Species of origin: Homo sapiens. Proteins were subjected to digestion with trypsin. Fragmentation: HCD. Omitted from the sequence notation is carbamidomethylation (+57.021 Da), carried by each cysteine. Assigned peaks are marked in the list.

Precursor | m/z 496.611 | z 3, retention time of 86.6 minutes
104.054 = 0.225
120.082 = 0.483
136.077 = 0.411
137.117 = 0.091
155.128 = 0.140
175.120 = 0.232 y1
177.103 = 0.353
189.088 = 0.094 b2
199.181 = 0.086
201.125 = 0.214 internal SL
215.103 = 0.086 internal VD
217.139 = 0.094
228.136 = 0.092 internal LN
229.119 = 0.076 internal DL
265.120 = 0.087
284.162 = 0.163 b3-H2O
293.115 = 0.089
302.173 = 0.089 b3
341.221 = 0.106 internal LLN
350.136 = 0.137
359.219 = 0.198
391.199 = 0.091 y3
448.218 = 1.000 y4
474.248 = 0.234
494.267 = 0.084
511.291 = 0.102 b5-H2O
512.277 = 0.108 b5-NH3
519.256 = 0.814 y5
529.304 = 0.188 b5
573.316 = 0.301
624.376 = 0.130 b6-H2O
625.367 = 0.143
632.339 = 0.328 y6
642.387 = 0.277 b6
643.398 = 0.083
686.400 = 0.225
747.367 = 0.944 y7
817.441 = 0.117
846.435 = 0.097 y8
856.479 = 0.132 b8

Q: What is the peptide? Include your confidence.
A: TSLLNLVDLAGSER (secure)